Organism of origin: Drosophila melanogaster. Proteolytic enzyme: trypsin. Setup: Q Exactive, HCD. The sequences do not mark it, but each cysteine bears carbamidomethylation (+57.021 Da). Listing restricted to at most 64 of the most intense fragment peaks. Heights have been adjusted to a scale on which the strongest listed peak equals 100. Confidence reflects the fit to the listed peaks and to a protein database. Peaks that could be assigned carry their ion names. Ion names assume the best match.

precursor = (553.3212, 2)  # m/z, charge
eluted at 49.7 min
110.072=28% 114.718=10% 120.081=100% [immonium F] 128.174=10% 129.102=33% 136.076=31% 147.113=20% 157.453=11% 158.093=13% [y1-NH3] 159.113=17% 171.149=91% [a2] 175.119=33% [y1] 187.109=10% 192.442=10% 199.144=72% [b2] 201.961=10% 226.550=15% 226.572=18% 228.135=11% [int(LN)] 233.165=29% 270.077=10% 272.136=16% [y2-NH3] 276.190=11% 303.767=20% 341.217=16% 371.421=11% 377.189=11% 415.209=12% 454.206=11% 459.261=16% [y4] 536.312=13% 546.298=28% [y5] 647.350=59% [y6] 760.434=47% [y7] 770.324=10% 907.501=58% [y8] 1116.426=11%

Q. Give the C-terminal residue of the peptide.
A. Arginine, R.

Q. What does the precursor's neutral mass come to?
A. The neutral mass is 1104.628 Da, from (m/z − 1.00728) × 2.

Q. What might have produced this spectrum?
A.
- VVFLTSGLNR: near certain, 99%

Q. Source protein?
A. GH26015p (Dmel\CG8888, Q7K3N4), residues 230 to 239.